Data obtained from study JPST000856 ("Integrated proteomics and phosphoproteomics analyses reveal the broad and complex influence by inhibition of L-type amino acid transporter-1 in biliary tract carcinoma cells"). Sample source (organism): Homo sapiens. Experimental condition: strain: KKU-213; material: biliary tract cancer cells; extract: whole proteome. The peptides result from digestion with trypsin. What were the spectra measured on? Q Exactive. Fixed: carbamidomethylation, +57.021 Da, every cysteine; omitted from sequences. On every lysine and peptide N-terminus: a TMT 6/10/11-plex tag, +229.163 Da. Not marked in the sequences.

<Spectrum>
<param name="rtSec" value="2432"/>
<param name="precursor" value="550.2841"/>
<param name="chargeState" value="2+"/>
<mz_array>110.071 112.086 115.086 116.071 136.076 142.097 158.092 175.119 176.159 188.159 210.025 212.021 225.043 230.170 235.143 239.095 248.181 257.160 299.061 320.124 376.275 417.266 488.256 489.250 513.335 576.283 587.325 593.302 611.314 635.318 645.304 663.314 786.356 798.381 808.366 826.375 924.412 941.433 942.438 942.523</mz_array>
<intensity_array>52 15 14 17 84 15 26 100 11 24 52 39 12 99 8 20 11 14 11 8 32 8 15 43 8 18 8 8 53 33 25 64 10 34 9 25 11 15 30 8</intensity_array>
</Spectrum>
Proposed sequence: GSDSSYVR (near certain)
Elemental formula: C43[13C]4H75N12[15N]O17
Theoretical neutral mass: 1098.5508 Da
Precursor error: +2.5 ppm
Bonds covered: 5 of 7
Organism: Homo sapiens
Observed mass: 1098.554 Da
Order not fixed by the main ion series: G1-D3
Labelled peaks:
| m/z | ion |
|---|---|
| 175.119 | y1 |
| 611.314 | y5 |
| 489.250 | b3 |
| 576.283 | b4 |
| 663.314 | b5 |
| 826.375 | b6 |
| 158.092 | y1-NH3 |
| 257.160 | y2-NH3 |
| 593.302 | y5-H2O |
| 645.304 | b5-H2O |
| 808.366 | b6-H2O |
| 635.318 | a5 |
| 798.381 | a6 |
| 112.086 | imm. R-NH3 |
| 136.076 | imm. Y |
| 230.170 | intact tag |